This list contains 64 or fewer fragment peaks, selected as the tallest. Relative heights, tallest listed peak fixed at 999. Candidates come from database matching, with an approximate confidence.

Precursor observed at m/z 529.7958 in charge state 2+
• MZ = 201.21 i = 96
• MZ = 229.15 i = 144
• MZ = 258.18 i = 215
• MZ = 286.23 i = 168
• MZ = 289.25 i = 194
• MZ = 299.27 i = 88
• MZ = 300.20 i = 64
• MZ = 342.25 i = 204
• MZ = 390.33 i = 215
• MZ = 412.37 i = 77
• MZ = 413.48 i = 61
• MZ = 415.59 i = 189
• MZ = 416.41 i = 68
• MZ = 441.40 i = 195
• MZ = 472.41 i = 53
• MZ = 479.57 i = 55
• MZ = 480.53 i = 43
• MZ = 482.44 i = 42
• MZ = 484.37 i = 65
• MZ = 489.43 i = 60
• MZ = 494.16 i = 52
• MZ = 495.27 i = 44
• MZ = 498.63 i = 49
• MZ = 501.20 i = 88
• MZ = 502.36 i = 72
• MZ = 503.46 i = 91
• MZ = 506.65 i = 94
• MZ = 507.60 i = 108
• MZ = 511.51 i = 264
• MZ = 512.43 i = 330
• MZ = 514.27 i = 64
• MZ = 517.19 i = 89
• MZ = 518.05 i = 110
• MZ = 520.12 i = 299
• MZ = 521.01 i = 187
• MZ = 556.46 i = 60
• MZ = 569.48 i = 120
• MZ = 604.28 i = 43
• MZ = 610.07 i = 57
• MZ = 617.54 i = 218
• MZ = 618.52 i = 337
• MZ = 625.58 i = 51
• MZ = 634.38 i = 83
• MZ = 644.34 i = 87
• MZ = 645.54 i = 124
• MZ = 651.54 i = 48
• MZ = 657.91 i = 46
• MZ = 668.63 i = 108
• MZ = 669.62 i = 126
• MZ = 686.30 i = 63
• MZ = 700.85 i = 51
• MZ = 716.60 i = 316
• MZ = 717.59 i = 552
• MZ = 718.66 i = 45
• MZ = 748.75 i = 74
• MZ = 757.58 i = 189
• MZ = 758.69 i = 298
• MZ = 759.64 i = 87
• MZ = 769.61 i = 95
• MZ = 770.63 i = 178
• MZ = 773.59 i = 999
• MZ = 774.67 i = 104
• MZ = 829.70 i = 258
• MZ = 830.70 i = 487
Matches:
* DIIVN(+0.98)ITGGR (0.99)
Modifications: deamidation on N5
Elemental formula: C45H79N13O16
Precursor error: +0.3 ppm
Cleavages seen: 7 of 9
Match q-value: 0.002
Protein: Cell division protein FtsZ (ftsZ, A0AAE2EJT1)
Protein positions: 255-264
Neutral mass: 1057.577 Da
Fragment matches: {"y_3+": 289.25, "y_4+": 390.33, "y_5+": 503.46, "y_6+": 618.52, "y_7+": 717.59, "y_8+": 830.70, "y_9++": 472.41, "b_2+": 229.15, "b_3+": 342.25, "b_4+": 441.40, "b_5+": 556.46, "b_6+": 669.62, "b_7+": 770.63, "b_6-H2O+": 651.54, "a_2+": 201.21, "y_7+ isotope": 718.66}

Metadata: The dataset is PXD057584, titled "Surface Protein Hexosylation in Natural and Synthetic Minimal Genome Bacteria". Organisms in this study: Mycoplasmoides genitalium G37 and Mycoplasma mycoides subsp. capri str. GM12. Experimental condition: strain: JCVI-Syn3A; material: membrane-enriched cell fraction; genotype: synthetic minimal genome; medium: SP4 medium with 3 mg/mL maltose; time: stationary phase; extract: trypsin/Lys-C digest, C18 cleanup. The peptides result from digestion with trypsin. Spectra were acquired on LTQ Orbitrap Velos Pro. Expect fragment mass errors of up to 0.5 m/z.